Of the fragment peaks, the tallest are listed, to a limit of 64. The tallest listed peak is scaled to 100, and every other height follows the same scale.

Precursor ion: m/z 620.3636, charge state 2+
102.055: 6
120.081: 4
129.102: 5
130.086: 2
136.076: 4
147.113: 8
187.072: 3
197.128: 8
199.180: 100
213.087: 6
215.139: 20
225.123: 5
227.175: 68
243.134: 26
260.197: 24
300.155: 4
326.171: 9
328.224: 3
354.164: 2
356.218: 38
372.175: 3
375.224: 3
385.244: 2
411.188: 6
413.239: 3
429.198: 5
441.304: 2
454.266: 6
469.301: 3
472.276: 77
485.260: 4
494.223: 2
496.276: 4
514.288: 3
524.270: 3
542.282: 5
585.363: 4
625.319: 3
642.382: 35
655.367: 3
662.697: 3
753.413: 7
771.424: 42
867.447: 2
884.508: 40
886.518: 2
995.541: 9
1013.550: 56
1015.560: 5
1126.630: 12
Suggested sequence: ILEIEGLPDLK [0.99]
PTMs: none
Formula: C57H98N12O18
Monoisotopic mass: 1238.7122 Da
Explained intensity: 92%
Bond coverage: 10 of 10
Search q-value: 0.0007
Residues the ladder does not order: none
Matched peaks:
| m/z | ion |
|---|---|
| 199.180 | a2 |
| 472.276 | y4 |
| 227.175 | b2 |
| 1013.550 | y9 |
| 771.424 | y7 |
| 884.508 | y8 |
| 356.218 | b3 |
| 642.382 | y6 |
| 243.134 | int. LE |
| 260.197 | y2 |
| 215.139 | int. LE-28 |
| 1126.630 | y10 |
| 326.171 | int. LPD |
| 995.541 | y9-18 |
| 147.113 | y1 |
| 753.413 | y7-18 |
| 102.055 | imm. E |
| 213.087 | int. PD |
| 454.266 | y4-18 |
| 129.102 | y1-18 |
| 225.123 | int. LE-18 |
| 429.198 | int. EIEG |
| 300.155 | int. IEG |
| 485.260 | int. LEIE |
| 585.363 | y5 |
| 187.072 | int. EG |
| 328.224 | a3 |
| 372.175 | int. EIE |
| 375.224 | y3 |
| 413.239 | int. IEGL |
| 469.301 | b4 |
| 655.367 | b6 |
| 130.086 | y1-17 |
| 354.164 | int. EIE-18 |
| 441.304 | a4 |

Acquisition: Enzymatic digestion was performed using trypsin. Spectrometer: Q Exactive.